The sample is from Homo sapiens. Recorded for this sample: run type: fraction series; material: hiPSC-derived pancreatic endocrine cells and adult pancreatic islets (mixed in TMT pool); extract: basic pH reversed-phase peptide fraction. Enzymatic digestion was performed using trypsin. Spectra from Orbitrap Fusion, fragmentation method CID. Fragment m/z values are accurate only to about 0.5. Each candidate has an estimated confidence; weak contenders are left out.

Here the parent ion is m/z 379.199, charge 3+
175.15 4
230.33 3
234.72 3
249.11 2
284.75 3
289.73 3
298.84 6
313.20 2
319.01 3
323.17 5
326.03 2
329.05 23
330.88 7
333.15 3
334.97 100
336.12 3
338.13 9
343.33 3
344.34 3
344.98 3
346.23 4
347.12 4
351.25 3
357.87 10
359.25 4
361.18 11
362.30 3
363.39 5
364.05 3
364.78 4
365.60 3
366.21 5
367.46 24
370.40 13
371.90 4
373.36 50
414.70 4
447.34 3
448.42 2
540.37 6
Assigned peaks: 175.15 is y1+ | 540.37 is y4+ | 334.97 is y5++ | 373.36 is prec-H2O+++
Proposed peptides:
#1 (tmt)-THQAFM(ox)R, very low, 25%
#2 (tmt)-MNRGEGSR, very low, 20%
#3 something unlisted, low, 55%
The fragments do not clearly separate these candidates.